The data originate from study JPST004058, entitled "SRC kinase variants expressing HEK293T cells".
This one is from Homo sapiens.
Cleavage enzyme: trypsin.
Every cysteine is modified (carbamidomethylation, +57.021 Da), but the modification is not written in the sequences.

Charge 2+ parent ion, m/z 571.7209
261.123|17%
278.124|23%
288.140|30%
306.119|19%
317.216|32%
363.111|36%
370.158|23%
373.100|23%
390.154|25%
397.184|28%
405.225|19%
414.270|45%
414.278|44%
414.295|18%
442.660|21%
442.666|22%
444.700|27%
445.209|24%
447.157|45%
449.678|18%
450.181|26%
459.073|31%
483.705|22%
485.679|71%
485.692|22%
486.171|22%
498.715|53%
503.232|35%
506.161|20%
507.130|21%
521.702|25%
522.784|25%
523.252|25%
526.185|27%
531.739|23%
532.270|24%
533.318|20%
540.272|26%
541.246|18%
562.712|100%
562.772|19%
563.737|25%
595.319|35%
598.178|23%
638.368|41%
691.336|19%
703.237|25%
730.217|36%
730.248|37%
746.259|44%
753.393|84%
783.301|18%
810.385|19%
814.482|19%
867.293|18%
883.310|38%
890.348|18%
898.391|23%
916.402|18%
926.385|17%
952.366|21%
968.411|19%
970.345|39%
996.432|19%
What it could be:
- TASHY(+79.97)Y(+79.97)IK (prob. 0.99)
Elemental formula: C46H69N11O19P2
Monoisotopic mass: 1141.4246 Da
Mass error: +2.3 ppm
Intensity explained: 19%
Bond coverage: 4 of 7
Protein: Activating signal cointegrator 1 complex subunit 3 (ASCC3, Q8N3C0)
Precursor neutral mass: 1141.427 Da
Fragment ions:
261.123|17% ?
278.124|23% ?
288.140|30% ?
306.119|19% ?
317.216|32% ?
363.111|36% ?
370.158|23% ?
373.100|23% ?
390.154|25% ?
397.184|28% b4
405.225|19% ?
414.270|45% ?
414.278|44% ?
414.295|18% ?
442.660|21% ?
442.666|22% ?
444.700|27% ?
445.209|24% ?
447.157|45% ?
449.678|18% ?
450.181|26% ?
459.073|31% ?
483.705|22% ?
485.679|71% y6++
485.692|22% ?
486.171|22% ?
498.715|53% ?
503.232|35% y3
506.161|20% ?
507.130|21% ?
521.702|25% ?
522.784|25% ?
523.252|25% ?
526.185|27% ?
531.739|23% ?
532.270|24% ?
533.318|20% ?
540.272|26% ?
541.246|18% ?
562.712|100% prec-H2O++
562.772|19% ?
563.737|25% ?
595.319|35% ?
598.178|23% ?
638.368|41% ?
691.336|19% ?
703.237|25% ?
730.217|36% ?
730.248|37% ?
746.259|44% y4
753.393|84% ?
783.301|18% ?
810.385|19% ?
814.482|19% ?
867.293|18% ?
883.310|38% y5
890.348|18% ?
898.391|23% ?
916.402|18% ?
926.385|17% ?
952.366|21% ?
968.411|19% ?
970.345|39% y6
996.432|19% ?